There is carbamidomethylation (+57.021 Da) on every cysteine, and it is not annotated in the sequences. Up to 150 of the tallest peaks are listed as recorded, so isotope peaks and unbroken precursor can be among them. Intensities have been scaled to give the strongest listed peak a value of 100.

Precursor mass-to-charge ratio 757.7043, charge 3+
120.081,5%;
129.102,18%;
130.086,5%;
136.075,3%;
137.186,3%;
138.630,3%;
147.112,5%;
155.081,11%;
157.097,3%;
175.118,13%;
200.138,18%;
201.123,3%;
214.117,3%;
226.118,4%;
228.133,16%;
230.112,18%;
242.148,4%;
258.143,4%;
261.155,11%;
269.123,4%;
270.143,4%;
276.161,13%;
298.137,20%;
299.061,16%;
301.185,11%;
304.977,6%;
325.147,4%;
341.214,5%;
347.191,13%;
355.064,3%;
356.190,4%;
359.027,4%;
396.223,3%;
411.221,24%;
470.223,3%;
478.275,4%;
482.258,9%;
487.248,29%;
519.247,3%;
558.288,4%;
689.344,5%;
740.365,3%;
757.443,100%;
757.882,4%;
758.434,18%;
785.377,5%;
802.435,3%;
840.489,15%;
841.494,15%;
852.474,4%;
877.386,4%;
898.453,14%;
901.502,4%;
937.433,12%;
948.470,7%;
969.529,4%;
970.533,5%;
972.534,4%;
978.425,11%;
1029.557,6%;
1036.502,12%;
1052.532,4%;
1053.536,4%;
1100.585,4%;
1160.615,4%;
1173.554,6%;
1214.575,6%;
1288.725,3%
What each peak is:
147.112	y1
261.155	y2
487.248	y4
558.288	y5
877.386	y8
978.425	y9
1036.502	y20^2
200.138	b2
785.377	b8
898.453	b9
1052.532	b11
129.102	y1-18
130.086	y1-17
470.223	y4-17
270.143	b3-17
689.344	b14-17^2
298.137	APE internal
396.223	PGIQ internal
1053.536	b11 13C
Sequence: KASPGTQDLPGIQTGMMAPENK
Conf.: strong, 90%
Other contenders: none
Formula: C95H159N27O33S2 | Monoisotopic mass: 2270.1035 Da | Error: -5.5 ppm | Matched intensity: 29% | Cleavages seen: 10 of 21 | Observed mass: 2270.091 Da | Order not shown by the fragments: K1-A2, S3-D8, P10-G11, I12-Q13, G15-M17, P19-E20

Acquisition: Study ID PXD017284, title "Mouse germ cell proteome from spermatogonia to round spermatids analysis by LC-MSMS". The origin of the sample is Mus musculus. Sample conditions: material: male germ cells; fraction: fraction 3. Enzyme used for proteolysis: trypsin. Instrument used: Q Exactive HF. Fragmentation used: HCD.